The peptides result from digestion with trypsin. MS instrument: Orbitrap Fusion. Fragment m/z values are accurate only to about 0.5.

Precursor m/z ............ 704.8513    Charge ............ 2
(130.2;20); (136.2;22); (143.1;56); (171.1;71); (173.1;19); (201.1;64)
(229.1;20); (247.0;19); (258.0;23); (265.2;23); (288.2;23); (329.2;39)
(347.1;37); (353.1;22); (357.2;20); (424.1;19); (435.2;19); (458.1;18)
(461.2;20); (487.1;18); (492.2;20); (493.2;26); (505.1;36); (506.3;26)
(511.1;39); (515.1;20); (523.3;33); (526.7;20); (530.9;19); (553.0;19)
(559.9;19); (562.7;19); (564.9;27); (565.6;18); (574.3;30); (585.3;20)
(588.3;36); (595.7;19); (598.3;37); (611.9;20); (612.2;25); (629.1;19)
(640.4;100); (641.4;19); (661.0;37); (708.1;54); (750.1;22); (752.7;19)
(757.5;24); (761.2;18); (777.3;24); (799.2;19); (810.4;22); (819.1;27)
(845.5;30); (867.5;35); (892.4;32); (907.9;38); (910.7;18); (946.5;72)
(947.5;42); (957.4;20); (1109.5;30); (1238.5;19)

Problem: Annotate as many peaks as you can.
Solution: y3 +EAK = 347.1, y5 +LQ = 588.3, y7 +EQ = 845.5, y8 +T = 946.5, y9 +Y = 1109.5, y10 +E = 1238.5, b2 +VA = 171.1, y2-NH3 = 201.1, y3-H2O = 329.2, y4-NH3 = 458.1, a2 = 143.1, a4 = 435.2, immonium Y = 136.2, y8 isotope = 947.5

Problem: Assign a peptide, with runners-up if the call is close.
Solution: VAEYTEQLQEAK
Estimated confidence: 99%